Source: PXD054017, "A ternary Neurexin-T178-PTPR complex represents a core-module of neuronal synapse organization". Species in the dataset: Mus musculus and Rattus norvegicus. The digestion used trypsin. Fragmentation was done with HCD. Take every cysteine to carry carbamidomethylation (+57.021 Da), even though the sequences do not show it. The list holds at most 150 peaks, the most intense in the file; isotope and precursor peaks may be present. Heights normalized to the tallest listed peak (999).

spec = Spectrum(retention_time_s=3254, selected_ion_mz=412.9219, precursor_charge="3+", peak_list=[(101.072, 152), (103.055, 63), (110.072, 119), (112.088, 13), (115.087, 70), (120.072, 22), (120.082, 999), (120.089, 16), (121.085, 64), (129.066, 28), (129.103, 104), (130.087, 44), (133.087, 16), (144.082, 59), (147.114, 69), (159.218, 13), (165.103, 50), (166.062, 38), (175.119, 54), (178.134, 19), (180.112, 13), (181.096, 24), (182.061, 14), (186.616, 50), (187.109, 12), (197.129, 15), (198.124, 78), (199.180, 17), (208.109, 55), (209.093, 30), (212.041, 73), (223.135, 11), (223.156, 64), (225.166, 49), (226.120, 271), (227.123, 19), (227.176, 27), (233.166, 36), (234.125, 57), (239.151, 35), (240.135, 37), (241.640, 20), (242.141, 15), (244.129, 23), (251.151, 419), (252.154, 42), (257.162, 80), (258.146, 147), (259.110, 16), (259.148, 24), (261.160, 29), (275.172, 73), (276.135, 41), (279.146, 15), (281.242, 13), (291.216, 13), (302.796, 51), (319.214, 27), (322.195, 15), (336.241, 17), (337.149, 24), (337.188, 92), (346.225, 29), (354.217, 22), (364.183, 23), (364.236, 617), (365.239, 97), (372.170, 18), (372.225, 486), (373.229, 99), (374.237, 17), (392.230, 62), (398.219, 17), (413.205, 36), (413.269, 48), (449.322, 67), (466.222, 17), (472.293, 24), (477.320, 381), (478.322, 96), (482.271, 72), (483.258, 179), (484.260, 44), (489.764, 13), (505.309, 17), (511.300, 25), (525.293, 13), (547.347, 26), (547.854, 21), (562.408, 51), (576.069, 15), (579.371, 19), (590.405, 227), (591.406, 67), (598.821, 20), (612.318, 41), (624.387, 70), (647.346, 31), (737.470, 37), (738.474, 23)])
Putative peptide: LHIILFQPQK [99%]
Calculated mass: 1235.7390 Da
Backbone bonds with an ion: 8 of 9
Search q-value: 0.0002
Measured neutral mass: 1235.744 Da
Order taken from the database: L1-H2
Peak labels:
101.072 immonium Q
110.072 immonium H
120.082 immonium F
121.085 immonium F M+1
129.103 y1-H2O+
130.087 y1-NH3+
147.114 y1+
186.616 y3++
198.124 int(QP-CO)
199.180 int(II-CO)
223.156 a2+
226.120 int(QP)
227.123 int(QP) M+1
227.176 int(II)
233.166 int(LF-CO)
251.151 b2+
252.154 b2+ M+1
257.162 y2-H2O+
258.146 y2-NH3+
259.148 y2-NH3+ M+1
261.160 int(LF)
275.172 y2+
276.135 int(FQ)
336.241 a3+
346.225 b3-H2O+
354.217 y3-H2O+
364.236 b3+
365.239 b3+ M+1
372.225 y3+
373.229 y3+ M+1
449.322 a4+
477.320 b4+
478.322 b4+ M+1
482.271 y4-H2O+
483.258 y4-NH3+
484.260 y4-NH3+ M+1
562.408 a5+
590.405 b5+
591.406 b5+ M+1
737.470 b6+
738.474 b6+ M+1